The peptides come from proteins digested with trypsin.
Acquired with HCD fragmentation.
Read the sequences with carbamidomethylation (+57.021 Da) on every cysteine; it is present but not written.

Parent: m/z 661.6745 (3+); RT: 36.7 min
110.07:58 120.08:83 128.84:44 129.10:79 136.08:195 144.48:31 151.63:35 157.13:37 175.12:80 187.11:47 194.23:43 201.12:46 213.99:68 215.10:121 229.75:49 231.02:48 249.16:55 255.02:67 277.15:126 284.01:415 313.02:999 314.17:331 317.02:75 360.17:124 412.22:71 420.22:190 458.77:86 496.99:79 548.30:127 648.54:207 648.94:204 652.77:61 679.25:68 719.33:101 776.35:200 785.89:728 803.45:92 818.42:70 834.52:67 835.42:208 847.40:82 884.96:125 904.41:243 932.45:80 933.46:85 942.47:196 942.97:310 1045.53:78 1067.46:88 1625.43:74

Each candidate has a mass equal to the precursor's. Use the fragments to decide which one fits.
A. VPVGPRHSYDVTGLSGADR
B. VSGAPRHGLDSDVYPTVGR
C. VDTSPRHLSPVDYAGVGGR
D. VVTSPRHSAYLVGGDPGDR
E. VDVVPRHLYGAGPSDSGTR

Final answer: E, VDVVPRHLYGAGPSDSGTR. Matched b and y ions per candidate: 2 for A, 4 for B, 4 for C, 2 for D and 14 for E.

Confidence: 99%
Ions assigned:
* 110.07 = imm H
* 136.08 = imm Y
* 175.12 = y1
* 187.11 = a2
* 215.10 = b2
* 249.16 = internal LY-CO
* 277.15 = internal LY
* 314.17 = b3
* 360.17 = y7^2
* 420.22 = y4
* 458.77 = b8^2
* 719.33 = y7
* 776.35 = y8
* 785.89 = y15^2
* 803.45 = b7
* 835.42 = y16^2
* 884.96 = y17^2
* 904.41 = y10
* 933.46 = y18-H2O^2
* 942.47 = y18^2
* 942.97 = y18^2+i